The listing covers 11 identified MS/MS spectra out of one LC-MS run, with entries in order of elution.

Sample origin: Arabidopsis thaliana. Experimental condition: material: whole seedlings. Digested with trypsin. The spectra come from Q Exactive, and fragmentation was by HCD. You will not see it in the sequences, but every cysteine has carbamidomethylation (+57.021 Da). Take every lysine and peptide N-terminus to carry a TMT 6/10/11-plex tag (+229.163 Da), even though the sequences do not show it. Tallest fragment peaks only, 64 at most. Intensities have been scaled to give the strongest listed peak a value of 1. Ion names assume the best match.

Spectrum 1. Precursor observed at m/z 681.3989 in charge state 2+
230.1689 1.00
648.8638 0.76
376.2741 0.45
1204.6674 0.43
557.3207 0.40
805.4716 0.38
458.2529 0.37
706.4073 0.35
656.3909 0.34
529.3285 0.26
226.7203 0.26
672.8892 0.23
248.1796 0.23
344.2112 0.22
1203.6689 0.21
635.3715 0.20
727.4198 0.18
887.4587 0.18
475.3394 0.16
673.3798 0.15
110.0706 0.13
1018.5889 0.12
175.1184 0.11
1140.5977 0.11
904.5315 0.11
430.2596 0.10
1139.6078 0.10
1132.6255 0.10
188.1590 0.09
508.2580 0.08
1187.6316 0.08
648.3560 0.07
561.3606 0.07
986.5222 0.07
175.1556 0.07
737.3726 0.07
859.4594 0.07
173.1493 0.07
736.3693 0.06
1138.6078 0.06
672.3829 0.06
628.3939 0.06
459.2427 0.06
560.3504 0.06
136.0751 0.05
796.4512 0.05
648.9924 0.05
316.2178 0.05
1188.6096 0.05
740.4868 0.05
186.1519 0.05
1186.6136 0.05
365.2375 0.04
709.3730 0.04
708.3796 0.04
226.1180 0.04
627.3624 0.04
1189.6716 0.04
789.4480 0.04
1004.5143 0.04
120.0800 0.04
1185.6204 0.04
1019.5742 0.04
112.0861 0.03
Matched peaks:
376.2741,y1
475.3394,y2
635.3715,y3
706.4073,y4
805.4716,y5
904.5315,y6
1018.5889,y7
344.2112,b1
458.2529,b2
557.3207,b3
656.3909,b4
727.4198,b5
887.4587,b6
986.5222,b7
316.2178,a1
430.2596,a2
529.3285,a3
628.3939,a4
859.4594,a6
672.3829,precursor-H2O++
672.8892,precursor-NH3++
230.1689,cleaved tag
673.3798,precursor-NH3++ isotope
Top candidate: NNVVACVK
Conf.: confident, 99%
Matched intensity: 57% | Bond coverage: 7 of 7 | Order not shown by the fragments: none

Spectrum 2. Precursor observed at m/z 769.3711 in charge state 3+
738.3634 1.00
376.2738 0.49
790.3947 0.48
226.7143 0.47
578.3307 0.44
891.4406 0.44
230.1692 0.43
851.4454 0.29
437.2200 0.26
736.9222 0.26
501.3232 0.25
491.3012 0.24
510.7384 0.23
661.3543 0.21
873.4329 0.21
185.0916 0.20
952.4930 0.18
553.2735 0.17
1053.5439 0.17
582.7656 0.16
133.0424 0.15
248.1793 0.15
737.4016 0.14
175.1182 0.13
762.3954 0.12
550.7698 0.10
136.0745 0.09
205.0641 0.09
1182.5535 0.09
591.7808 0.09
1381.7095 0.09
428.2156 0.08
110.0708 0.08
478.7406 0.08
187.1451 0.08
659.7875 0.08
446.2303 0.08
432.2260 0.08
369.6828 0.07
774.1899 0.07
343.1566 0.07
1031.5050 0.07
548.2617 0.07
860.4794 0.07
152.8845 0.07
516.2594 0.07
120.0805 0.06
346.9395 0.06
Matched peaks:
376.2738,y1
491.3012,y2
578.3307,y3
738.3634,y4
369.6828,y4++
851.4454,y5
952.4930,y6
1053.5439,y7
501.3232,b3
661.3543,b4
790.3947,b5
891.4406,b6
873.4329,b6-H2O
1031.5050,b8-CH4SO
762.3954,a5
205.0641,int(M[Oxidation]G)
133.0424,C(cam) immonium
230.1692,cleaved tag
Top candidate: LSACETM[Oxidation]GSATTICSDK
Conf.: confident, 99%
Matched intensity: 59% | Bond coverage: 11 of 16 | Order not shown by the fragments: L1-A3, M7-A10

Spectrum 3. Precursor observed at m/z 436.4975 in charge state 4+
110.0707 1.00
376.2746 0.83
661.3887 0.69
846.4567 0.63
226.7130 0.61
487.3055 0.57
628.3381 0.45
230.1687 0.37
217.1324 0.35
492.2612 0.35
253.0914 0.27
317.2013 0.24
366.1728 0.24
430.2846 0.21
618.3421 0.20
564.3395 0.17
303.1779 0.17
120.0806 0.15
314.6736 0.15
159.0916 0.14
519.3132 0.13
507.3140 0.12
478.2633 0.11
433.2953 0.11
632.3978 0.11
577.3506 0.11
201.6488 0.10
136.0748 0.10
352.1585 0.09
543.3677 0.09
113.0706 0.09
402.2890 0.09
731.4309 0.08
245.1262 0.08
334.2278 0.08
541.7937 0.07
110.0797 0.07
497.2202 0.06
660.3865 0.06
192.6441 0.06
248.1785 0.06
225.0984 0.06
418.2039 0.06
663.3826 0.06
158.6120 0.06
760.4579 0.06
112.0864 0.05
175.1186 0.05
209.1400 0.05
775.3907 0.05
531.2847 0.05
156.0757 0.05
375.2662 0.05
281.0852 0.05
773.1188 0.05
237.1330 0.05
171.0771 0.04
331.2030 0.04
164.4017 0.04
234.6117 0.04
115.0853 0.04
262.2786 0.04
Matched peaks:
376.2746,y1
507.3140,y2
564.3395,y3
661.3887,y4
760.4579,y5
317.2013,b1
430.2846,b2
487.3055,b3
618.3421,b4
731.4309,b5
846.4567,b6
492.2612,b7++
541.7937,b8++
402.2890,a2
209.1400,int(HV-CO)
217.1324,int(MI-CO)
225.0984,int(DH-CO)
237.1330,int(HV)
245.1262,int(MI)
253.0914,int(DH)
352.1585,int(DHV)
366.1728,int(IDH)
497.2202,int(MIDH)
110.0707,H immonium
230.1687,cleaved tag
Top candidate: SIGMIDHVPGMK
Conf.: confident, 99%
Matched intensity: 65% | Bond coverage: 11 of 11 | Organism: Arabidopsis thaliana | Order not shown by the fragments: none

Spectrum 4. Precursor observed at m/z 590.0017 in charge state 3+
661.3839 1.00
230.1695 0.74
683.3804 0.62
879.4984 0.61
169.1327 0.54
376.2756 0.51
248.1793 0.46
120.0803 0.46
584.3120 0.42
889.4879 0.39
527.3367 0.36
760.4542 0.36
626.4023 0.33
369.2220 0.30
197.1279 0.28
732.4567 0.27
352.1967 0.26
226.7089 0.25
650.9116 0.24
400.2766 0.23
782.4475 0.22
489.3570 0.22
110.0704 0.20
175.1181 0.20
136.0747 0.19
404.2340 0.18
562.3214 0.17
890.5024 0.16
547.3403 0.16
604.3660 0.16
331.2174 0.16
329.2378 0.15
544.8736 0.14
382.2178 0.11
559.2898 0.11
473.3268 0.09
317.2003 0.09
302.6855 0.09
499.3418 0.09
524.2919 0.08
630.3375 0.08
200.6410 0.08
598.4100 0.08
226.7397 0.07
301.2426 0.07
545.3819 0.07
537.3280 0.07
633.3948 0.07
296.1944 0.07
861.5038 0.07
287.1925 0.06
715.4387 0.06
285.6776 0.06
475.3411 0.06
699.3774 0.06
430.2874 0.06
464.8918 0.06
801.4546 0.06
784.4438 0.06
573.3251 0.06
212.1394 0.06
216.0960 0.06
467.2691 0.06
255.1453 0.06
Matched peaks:
175.1181,y1
369.2220,y3
584.3120,y5
683.3804,y6
782.4475,y7
879.4984,y8
329.2378,b1
400.2766,b2
547.3403,b3
604.3660,b4
661.3839,b5
760.4542,b6
889.4879,b7
255.1453,y2-NH3
352.1967,y3-NH3
301.2426,a1
633.3948,a5
732.4567,a6
861.5038,a7
169.1327,int(PV-CO)
197.1279,int(PV)
216.0960,int(SQ)
296.1944,int(PVV)
120.0803,F immonium
230.1695,cleaved tag
890.5024,b7 isotope
Top candidate: VAFGGVEPVVSQPPR
Conf.: confident, 99%
Matched intensity: 60% | Bond coverage: 12 of 14 | Order not shown by the fragments: S11-Q12

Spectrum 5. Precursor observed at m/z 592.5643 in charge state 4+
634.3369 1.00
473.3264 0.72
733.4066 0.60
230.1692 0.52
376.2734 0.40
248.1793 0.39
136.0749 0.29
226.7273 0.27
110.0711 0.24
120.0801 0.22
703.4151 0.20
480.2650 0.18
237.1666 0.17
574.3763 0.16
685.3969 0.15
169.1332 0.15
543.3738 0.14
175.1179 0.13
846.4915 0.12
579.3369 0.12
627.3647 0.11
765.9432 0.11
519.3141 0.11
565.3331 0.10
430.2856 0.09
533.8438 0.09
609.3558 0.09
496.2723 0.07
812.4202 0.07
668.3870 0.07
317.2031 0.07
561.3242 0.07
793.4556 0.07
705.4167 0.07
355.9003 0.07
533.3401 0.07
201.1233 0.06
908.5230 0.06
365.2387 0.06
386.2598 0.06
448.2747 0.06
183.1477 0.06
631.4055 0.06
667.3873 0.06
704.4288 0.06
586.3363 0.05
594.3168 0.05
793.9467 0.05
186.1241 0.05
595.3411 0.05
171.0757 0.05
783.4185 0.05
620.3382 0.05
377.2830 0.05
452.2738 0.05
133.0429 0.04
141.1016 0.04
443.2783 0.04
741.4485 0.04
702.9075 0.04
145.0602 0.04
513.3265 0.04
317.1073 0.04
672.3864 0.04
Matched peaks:
376.2734,y1
473.3264,y2
237.1666,y2++
574.3763,y3
703.4151,y4
448.2747,b2
519.3141,b3
634.3369,b4
733.4066,b5
846.4915,b6
685.3969,y4-H2O
705.4167,a5
145.0602,int(SG)
201.1233,int(LS)
317.1073,int(SGGD)
120.0801,F immonium
230.1692,cleaved tag
377.2830,y1 isotope
704.4288,y4 isotope
Top candidate: FAADVLSGGDTSTNVETPK
Conf.: confident, 99%
Matched intensity: 53% | Bond coverage: 9 of 18 | Order not shown by the fragments: F1-A2, S7-V15

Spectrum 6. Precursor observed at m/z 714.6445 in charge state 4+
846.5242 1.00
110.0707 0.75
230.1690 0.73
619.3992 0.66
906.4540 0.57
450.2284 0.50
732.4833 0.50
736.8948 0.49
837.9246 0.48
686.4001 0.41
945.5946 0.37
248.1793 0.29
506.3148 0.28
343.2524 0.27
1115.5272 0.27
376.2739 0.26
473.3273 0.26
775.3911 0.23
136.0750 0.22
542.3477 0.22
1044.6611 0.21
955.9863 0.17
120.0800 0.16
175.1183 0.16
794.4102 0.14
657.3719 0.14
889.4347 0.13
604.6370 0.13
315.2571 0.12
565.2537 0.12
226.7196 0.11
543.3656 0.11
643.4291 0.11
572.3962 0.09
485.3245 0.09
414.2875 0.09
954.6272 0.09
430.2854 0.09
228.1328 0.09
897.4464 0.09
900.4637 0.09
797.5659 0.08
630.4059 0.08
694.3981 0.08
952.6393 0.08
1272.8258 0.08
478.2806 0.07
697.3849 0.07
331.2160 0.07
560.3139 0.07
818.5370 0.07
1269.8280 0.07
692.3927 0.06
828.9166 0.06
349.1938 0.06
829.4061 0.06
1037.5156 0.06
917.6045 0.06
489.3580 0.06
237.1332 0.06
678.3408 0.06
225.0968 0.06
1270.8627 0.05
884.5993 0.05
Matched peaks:
175.1183,y1
450.2284,y4
565.2537,y5
678.3408,y6
775.3911,y7
889.4347,y8
1115.5272,y10
736.8948,y11++
794.4102,y12++
837.9246,y13++
906.4540,y14++
604.6370,y14+++
955.9863,y15++
343.2524,b1
506.3148,b2
619.3992,b3
732.4833,b4
846.5242,b5
945.5946,b6
1044.6611,b7
692.3927,b10++
694.3981,b14+++
828.9166,y13-H2O++
829.4061,y13-NH3++
897.4464,y14-H2O++
315.2571,a1
818.5370,a5
917.6045,a6
225.0968,int(HS)
228.1328,int(LN)
237.1332,int(VH)
560.3139,int(SDK)
657.3719,int(SDKP)
697.3849,int(HSDK)
110.0707,H immonium
136.0750,Y immonium
230.1690,cleaved tag
Top candidate: LYLLNVVHSDKPENPLDSSTR
Conf.: confident, 99%
Matched intensity: 74% | Bond coverage: 17 of 20 | Order not shown by the fragments: P12-E13, S18-T20

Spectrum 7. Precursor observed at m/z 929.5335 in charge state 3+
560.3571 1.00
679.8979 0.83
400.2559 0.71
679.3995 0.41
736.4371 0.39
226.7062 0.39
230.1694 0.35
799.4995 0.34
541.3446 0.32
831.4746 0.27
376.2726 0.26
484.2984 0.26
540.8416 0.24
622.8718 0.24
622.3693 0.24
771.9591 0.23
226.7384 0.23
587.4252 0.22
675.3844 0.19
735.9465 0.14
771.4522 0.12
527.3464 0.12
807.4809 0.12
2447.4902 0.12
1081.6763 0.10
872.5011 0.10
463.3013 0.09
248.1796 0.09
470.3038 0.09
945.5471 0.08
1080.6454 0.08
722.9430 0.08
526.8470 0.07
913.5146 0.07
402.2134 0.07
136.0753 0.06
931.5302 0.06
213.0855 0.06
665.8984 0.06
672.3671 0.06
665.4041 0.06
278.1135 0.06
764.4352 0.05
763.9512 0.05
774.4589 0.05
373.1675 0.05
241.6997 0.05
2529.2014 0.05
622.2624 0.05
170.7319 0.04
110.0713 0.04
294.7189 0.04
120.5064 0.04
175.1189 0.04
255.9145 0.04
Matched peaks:
376.2726,y1
463.3013,y2
560.3571,y3
675.3844,y4
774.4589,y5
831.4746,y6
587.4252,b1
799.4995,b3
400.2559,b3++
484.2984,b5++
540.8416,b6++
622.3693,b7++
679.3995,b8++
735.9465,b9++
771.4522,b10++
913.5146,b13-NH3++
213.0855,int(PD)
278.1135,int(YN)
373.1675,int(AAET)
672.3671,int(PAIYNL)
136.0753,Y immonium
230.1694,cleaved tag
541.3446,b6++ isotope
622.8718,b7++ isotope
771.9591,b10++ isotope
Top candidate: KPDPAIYNLAAETLGVDPSK
Conf.: confident, 99%
Matched intensity: 62% | Bond coverage: 14 of 19 | Order not shown by the fragments: P2-D3, P4-A5, A11-L14

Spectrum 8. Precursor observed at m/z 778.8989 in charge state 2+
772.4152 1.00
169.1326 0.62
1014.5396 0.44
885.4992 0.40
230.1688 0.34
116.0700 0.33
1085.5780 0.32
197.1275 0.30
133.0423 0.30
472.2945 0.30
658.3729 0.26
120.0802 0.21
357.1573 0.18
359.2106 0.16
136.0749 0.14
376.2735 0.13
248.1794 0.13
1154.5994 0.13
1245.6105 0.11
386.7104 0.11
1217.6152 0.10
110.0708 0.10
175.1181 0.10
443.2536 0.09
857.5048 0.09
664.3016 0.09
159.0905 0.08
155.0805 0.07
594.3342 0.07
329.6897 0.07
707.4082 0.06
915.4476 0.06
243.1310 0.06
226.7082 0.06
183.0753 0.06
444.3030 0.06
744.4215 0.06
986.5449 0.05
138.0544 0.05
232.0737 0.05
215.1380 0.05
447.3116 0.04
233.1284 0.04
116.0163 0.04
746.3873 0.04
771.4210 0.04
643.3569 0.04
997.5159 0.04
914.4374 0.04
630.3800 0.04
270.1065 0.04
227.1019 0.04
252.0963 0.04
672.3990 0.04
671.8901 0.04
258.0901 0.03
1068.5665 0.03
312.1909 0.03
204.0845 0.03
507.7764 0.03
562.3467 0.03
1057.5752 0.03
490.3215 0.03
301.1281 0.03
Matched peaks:
116.0700,y1
215.1380,y2
312.1909,y3
359.2106,b1
472.2945,b2
658.3729,b3
772.4152,b4
885.4992,b5
1014.5396,b6
1085.5780,b7
1245.6105,b8
197.1275,y2-H2O
997.5159,b6-NH3
444.3030,a2
630.3800,a3
744.4215,a4
857.5048,a5
986.5449,a6
1057.5752,a7
1217.6152,a8
232.0737,int(AC)
243.1310,int(IE)
258.0901,int(CP)
301.1281,int(WN)
357.1573,int(CPV)
133.0423,C(cam) immonium
159.0905,W immonium
230.1688,cleaved tag
Top candidate: EIWNIEACPVP
Conf.: confident, 99%
Matched intensity: 64% | Bond coverage: 10 of 10 | Order not shown by the fragments: none

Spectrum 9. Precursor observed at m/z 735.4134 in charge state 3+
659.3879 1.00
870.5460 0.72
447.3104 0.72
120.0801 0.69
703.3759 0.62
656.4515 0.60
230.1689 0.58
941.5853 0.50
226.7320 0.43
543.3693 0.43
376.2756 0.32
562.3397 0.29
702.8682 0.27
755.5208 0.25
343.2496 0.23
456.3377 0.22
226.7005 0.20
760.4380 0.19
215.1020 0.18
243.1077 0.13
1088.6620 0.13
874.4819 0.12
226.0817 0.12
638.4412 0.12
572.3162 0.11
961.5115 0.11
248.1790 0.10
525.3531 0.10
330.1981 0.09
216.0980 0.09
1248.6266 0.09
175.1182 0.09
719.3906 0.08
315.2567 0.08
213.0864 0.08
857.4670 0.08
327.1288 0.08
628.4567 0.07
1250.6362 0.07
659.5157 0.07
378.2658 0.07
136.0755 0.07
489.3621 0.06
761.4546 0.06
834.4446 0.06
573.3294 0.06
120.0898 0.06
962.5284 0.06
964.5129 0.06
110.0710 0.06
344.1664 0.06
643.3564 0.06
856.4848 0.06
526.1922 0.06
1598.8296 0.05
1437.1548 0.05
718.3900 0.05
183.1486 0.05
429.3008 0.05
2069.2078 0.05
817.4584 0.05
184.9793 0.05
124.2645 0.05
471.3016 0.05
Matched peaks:
376.2756,y1
447.3104,y2
562.3397,y3
659.3879,y4
330.1981,y4++
760.4380,y5
874.4819,y6
343.2496,b1
456.3377,b2
543.3693,b3
656.4515,b4
755.5208,b5
870.5460,b6
941.5853,b7
1088.6620,b8
429.3008,y2-H2O
525.3531,b3-H2O
638.4412,b4-H2O
315.2567,a1
628.4567,a4
213.0864,int(PD)
215.1020,int(VD)
216.0980,int(NT)
243.1077,int(NQ)
120.0801,F immonium
230.1689,cleaved tag
Top candidate: LISIVDAFNQNTPDAK
Conf.: confident, 99%
Matched intensity: 68% | Bond coverage: 14 of 15 | Order not shown by the fragments: N9-Q10

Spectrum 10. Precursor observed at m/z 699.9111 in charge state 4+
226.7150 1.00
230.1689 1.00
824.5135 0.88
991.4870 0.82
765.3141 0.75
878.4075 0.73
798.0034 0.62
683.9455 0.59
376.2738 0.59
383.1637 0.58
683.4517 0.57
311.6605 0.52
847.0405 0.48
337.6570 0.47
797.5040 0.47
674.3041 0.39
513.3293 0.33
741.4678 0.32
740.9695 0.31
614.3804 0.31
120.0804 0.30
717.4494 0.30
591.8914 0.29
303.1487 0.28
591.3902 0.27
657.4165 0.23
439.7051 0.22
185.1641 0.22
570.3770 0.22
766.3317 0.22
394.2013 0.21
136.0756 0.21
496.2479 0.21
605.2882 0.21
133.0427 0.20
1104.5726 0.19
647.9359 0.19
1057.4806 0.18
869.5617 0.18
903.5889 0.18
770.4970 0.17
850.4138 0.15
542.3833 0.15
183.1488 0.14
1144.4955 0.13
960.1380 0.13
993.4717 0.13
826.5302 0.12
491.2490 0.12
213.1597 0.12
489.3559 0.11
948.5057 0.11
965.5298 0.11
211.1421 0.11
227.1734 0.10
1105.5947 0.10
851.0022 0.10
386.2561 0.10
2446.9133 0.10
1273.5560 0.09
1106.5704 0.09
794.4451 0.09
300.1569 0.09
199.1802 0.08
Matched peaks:
376.2738,y1
513.3293,y2
614.3804,y3
824.5135,y5
591.3902,y6++
647.9359,y7++
683.4517,y8++
740.9695,y9++
797.5040,y10++
847.0405,y11++
903.5889,y12++
960.1380,y13++
491.2490,b2
605.2882,b3
765.3141,b4
878.4075,b5
991.4870,b6
1104.5726,b7
850.4138,a5
300.1569,int(LDA)
542.3833,int(AIK)
657.4165,int(DAIK)
133.0427,C(cam) immonium
230.1689,cleaved tag
591.8914,y6++ isotope
683.9455,y8++ isotope
741.4678,y9++ isotope
798.0034,y10++ isotope
Top candidate: TCNCILIVLDAIKPITHK
Conf.: confident, 99%
Matched intensity: 59% | Bond coverage: 15 of 17 | Organism: Arabidopsis thaliana | Order not shown by the fragments: T1-C2, P14-I15

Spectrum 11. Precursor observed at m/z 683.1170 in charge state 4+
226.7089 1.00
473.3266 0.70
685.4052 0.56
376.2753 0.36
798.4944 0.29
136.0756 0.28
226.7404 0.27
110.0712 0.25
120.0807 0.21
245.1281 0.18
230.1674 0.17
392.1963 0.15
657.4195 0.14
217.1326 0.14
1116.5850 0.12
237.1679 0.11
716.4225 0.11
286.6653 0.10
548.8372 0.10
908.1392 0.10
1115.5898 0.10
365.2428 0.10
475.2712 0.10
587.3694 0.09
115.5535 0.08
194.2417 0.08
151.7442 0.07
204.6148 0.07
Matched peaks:
376.2753,y1
473.3266,y2
237.1679,y2++
587.3694,y3
716.4225,y4
475.2712,b3
685.4052,b5
798.4944,b6
657.4195,a5
217.1326,int(PF-CO)
245.1281,int(PF)
392.1963,int(PFF)
120.0807,F immonium
136.0756,Y immonium
230.1674,cleaved tag
Top candidate: TGSPILINAYPFFAYEENPK
Conf.: fairly confident, 90%
Matched intensity: 60% | Bond coverage: 7 of 19 | Order not shown by the fragments: T1-S3, P4-I5, I7-E16